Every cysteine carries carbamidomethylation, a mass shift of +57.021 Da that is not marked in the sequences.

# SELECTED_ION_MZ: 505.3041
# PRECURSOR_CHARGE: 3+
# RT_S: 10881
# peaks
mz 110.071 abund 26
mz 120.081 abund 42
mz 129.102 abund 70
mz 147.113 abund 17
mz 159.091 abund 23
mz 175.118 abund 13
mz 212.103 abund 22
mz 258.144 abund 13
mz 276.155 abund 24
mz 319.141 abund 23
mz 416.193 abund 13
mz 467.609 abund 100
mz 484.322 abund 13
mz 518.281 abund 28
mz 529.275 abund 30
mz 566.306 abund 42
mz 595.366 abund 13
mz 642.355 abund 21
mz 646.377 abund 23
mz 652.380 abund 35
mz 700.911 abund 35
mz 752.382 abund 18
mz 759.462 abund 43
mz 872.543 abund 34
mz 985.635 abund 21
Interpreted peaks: {"y12^3": 467.609, "y1-H2O": 129.102, "y6": 759.462, "immonium F": 120.081, "y12^2": 700.911, "y11^2": 652.380, "y7": 872.543, "b5": 529.275, "y4": 518.281, "y2": 276.155, "y5": 646.377, "internal-NGF": 319.141, "internal-PN": 212.103, "y8": 985.635, "b6": 642.355, "y1": 147.113, "y2-H2O": 258.144, "y10^2": 595.366, "internal-PNGF": 416.193}
Likeliest peptide: IPNGFIILKLEEK - uncertain; or IPNGFILLKLEEK - uncertain
Observed mass: 1512.890 Da

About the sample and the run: Sample source (organism): Pseudomonas putida KT2440. Recorded for this sample: strain: PaW85 (KT2440 isogenic); material: whole cells; genotype: rluA deletion; medium: M9 glucose + casamino acids; time: mid-log phase. Proteins were proteolysed with trypsin. Spectra from LTQ Orbitrap XL.